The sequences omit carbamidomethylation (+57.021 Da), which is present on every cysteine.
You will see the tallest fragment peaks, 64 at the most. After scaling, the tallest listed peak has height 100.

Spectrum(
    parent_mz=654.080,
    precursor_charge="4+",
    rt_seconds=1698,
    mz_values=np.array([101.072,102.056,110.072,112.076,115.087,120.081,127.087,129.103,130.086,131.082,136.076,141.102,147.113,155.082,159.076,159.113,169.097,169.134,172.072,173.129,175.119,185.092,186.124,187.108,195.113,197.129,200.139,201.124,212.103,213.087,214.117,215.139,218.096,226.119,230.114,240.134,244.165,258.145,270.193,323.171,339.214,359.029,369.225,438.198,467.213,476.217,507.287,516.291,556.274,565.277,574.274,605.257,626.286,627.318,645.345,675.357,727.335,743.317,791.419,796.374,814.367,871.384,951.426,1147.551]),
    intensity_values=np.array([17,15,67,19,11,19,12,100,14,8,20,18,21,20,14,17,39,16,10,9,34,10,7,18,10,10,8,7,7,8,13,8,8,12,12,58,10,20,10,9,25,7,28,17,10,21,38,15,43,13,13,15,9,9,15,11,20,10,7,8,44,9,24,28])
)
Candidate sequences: {"VSAAPGPADQKTETLPVHSTSYSNR": 0.90}
Modified residues: none | Elemental formula: C111H177N33O40 | Calculated mass: 2612.2831 Da | Intensity explained: 47% | Bond coverage: 9 of 24 | Protein: Centrosome-associated protein ALMS1 (ALMS1, Q8TCU4) | Position in protein: 1644-1668 | Taxon: Homo sapiens | Residues whose order the peaks leave open: V1-S2, A4-K11, T12-L15, P16-V17, S21-N24
Matched peaks:
- 110.072: immonium H
- 240.134: b3-H2O
- 814.367: y7
- 169.097: b2-H2O
- 175.119: y1
- 1147.551: y10
- 951.426: y8
- 476.217: y8²⁺
- 727.335: y6
- 258.145: b3
- 136.076: immonium Y
- 187.108: b2
- 438.198: PGPAD internal
- 159.113: a2
- 101.072: immonium Q
- 102.056: immonium E
- 574.274: y10²⁺
- 565.277: y10-H2O²⁺
- 230.114: SAA internal
- 226.119: APG internal
- 467.213: y8-H2O²⁺
- 626.286: y5
- 323.171: APGP internal
- 796.374: y14²⁺
- 212.103: SAA-H2O internal

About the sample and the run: The sample derives from Homo sapiens. The sample: material: peripheral blood mononuclear cells; treatment: inflammatory stimulation; extract: nuclear proteins; method: Q Exactive LC-MS/MS. The protein sample was treated with trypsin for digestion. Peptides were fragmented with HCD.